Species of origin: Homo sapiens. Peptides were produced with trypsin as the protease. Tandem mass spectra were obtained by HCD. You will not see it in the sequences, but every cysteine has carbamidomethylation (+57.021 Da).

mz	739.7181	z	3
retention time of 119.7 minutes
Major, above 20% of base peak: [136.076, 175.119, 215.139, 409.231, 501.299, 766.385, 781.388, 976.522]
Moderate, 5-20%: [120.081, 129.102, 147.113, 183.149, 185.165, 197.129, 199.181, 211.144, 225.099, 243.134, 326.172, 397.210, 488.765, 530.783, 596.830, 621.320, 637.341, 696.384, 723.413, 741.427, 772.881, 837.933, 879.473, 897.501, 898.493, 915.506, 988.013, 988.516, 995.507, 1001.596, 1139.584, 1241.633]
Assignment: ELTALLHHYYPIEIDPHR
Confidence: very high
Calculated mass: 2216.1378 Da | Precursor mass error: -2.4 ppm | Cleavages seen: 9 of 17 | Taxon: Homo sapiens | Observed mass: 2216.132 Da | Stretches of unproven order: E1-L2, T3-H8, I14-D15, P16-H17
Ion assignments: imm(Y) = 136.076 | y1 = 175.119 | internal PI-CO = 183.149 | internal PI = 211.144 | a2 = 215.139 | b2 = 243.134 | b3-H2O = 326.172 | b4-H2O = 397.210 | y3 = 409.231 | y8^2+ = 488.765 | b9-H2O^2+ = 530.783 | b10^2+ = 621.320 | y5 = 637.341 | y6 = 766.385 | y7 = 879.473 | b8-H2O = 897.501 | b8 = 915.506 | y8 = 976.522 | y16^2+ = 988.013 | y16^2+ 13C = 988.516 | y9 = 1139.584 | b10 = 1241.633